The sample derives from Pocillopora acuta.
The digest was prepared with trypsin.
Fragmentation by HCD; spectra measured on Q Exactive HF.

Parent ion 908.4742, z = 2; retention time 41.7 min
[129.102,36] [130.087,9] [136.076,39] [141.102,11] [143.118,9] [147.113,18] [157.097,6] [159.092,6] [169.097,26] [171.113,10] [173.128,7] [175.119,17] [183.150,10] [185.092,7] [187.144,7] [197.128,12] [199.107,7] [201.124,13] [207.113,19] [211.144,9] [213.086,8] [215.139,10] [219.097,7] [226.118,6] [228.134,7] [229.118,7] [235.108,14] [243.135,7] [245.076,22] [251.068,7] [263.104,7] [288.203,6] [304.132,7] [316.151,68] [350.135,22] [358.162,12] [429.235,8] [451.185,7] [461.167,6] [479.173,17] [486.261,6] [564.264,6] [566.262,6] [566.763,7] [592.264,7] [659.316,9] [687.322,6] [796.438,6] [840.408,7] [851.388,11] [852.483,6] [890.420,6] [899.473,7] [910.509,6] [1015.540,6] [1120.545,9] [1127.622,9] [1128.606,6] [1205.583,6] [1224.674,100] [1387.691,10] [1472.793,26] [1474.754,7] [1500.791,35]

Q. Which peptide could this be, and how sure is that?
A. SFDELPFQRPVALPAE [99%]

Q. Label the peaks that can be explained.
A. 141.102 [internal-PA-CO]; 143.118 [internal-VA-CO]; 169.097 [internal-PA]; 171.113 [internal-VA]; 183.150 [internal-LP-CO]; 197.128 [internal-PV]; 207.113 [a2]; 211.144 [internal-LP]; 215.139 [internal-EL-CO]; 219.097 [y2]; 235.108 [b2]; 243.135 [internal-EL]; 245.076 [internal-DE]; 263.104 [internal-FD]; 316.151 [y3]; 350.135 [b3]; 358.162 [internal-DEL]; 429.235 [y4]; 451.185 [a4]; 461.167 [b4-H2O]; 479.173 [b4]; 564.264 [a5]; 592.264 [b5]; 1120.545 [b9]; 1127.622 [y10]; 1224.674 [y11]; 1387.691 [b12]; 1472.793 [a13]; 1500.791 [b13]

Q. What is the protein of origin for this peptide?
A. Uncharacterized protein (pdam_00002945, A0A3M6U960, Pocillopora damicornis), residues 157 to 172 (not unique: other genes encoding it, 1).